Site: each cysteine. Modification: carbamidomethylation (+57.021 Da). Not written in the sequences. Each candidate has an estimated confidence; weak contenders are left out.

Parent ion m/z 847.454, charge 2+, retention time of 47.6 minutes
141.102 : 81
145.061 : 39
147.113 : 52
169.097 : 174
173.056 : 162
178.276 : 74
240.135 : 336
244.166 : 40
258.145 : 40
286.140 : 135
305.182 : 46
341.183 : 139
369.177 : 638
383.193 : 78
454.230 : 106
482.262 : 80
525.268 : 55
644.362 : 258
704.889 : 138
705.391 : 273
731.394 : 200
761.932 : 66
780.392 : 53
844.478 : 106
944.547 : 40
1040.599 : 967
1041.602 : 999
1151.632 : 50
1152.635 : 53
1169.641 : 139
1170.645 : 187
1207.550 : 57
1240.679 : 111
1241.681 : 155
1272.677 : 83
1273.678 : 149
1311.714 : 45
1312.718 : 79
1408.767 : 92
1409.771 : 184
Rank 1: [Carbamyl]-ELPAAEPVLSPLEGTK (prob. 90%)
Modifications: carbamylation on the N-terminus
Chemical formula: C75H124N18O26
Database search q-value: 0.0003
Protein match: Polymerase delta-interacting protein 3 (POLDIP3, Q9BY77)
Precursor neutral mass: 1692.893 Da
Order not shown by the fragments: P7-V8, P11-E13, G14-T15
Ions assigned:
141.102,internal-PA-CO
145.061,a1
147.113,y1
169.097,internal-PA
173.056,b1
240.135,internal-PAA
258.145,a2
286.140,b2
305.182,y3
369.177,internal-PAAE
383.193,b3
454.230,b4
525.268,b5
644.362,y6
704.889,y14^2
731.394,y7
844.478,y8
1040.599,y10
1041.602,y10 M+1
1151.632,y11-H2O
1152.635,y11-H2O M+1
1169.641,y11
1170.645,y11 M+1
1240.679,y12
1241.681,y12 M+1
1311.714,y13
1408.767,y14

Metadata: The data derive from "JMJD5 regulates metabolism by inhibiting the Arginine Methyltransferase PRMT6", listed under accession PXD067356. The study's record names Homo sapiens and Mus musculus. The sample: genotype: JMJD5 catalytically dead mutant. Protease: trypsin. Acquisition details: instrument Orbitrap Fusion Lumos, fragmentation HCD.